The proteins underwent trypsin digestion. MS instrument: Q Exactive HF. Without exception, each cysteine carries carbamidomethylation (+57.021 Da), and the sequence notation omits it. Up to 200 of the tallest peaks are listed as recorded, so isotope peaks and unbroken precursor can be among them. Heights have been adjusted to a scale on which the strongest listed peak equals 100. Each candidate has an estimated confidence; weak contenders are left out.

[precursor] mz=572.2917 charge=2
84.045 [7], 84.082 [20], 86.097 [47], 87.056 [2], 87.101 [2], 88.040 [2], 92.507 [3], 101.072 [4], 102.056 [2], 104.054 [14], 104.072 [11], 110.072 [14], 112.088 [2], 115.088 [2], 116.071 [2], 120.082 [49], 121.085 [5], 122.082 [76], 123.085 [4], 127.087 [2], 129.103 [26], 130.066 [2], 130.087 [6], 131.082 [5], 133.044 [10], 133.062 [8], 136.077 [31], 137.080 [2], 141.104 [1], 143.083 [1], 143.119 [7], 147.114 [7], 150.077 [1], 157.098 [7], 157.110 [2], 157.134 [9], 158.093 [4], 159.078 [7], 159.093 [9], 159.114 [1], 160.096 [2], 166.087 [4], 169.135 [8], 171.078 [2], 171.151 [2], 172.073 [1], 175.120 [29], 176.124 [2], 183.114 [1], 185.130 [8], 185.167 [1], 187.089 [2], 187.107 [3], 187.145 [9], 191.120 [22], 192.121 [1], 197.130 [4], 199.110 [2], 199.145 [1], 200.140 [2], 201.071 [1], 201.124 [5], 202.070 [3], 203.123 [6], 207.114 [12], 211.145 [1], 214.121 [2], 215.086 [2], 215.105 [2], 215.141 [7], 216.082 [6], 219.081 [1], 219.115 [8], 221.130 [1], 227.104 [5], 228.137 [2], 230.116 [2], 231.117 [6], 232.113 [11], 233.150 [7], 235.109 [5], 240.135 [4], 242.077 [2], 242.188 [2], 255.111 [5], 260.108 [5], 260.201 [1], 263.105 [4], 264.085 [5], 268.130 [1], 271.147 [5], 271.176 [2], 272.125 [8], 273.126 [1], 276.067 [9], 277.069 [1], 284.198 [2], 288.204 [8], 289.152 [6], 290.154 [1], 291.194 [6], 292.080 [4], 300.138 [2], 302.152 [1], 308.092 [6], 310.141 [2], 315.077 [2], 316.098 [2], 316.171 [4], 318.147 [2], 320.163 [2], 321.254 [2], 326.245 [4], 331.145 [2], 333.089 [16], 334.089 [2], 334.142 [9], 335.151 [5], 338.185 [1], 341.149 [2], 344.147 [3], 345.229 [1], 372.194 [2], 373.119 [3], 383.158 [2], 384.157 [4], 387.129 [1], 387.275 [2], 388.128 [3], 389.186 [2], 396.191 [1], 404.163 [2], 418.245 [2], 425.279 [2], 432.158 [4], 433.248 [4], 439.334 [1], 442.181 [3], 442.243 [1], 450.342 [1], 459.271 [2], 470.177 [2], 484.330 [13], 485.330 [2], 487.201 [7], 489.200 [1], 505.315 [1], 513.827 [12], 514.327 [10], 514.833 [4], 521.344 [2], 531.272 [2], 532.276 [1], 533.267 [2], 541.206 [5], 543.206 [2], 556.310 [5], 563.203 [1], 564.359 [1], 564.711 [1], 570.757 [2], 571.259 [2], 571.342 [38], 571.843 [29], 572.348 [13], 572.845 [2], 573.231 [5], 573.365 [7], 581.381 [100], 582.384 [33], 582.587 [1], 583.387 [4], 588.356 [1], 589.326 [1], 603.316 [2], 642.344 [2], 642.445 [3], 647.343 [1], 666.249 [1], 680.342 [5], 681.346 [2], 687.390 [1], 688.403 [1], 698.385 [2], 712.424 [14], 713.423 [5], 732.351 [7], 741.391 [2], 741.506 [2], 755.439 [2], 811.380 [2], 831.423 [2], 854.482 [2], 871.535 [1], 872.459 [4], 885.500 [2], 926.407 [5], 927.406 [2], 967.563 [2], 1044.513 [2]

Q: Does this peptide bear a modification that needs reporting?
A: Negative.

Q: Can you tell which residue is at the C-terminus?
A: R, that is, arginine.

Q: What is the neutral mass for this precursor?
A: Mass (neutral) 1142.569 Da, computed as (m/z − 1.00728) × 2.

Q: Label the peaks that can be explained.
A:
175.120 y1 +R
288.204 y2 +L
387.275 y3 +V
484.330 y4 +P
581.381 y5 +P
291.194 y5++
712.424 y6 +M
872.459 y7 +C
1044.513 y9 +GD
157.098 b2 +VG
272.125 b3 +D
432.158 b4 +C
563.203 b5 +M
157.110 y1-H2O
158.093 y1-NH3
271.176 y2-NH3
564.359 y5-NH3
129.103 a2
404.163 a4
333.089 internal GDC
86.097 imm L/I
88.040 imm D
104.054 imm M
112.088 imm R-NH3
133.044 imm C(cam)
87.101 imm L/I isotope
176.124 y1 isotope
273.126 b3 isotope
334.089 internal GDC isotope
485.330 y4 isotope
582.384 y5 isotope
583.387 y5 2nd isotope
713.423 y6 isotope

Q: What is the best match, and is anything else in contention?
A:
- VGDCMPPVLR - 99%

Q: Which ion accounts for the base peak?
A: At m/z 581.381 the ion is y5, which denotes the last 5 residues (PPVLR), charge 1+.

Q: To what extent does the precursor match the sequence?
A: The error is +9.8 ppm, given a calculated m/z of 572.2861.

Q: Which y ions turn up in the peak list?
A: y1, y2, y3, y4, y5, y6, y7 and y9.

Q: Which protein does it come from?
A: Salivary anticoagulant protein P23 (F6KSY2, Ixodes scapularis), residues 89 to 98 (other genes whose proteins hold it: 4).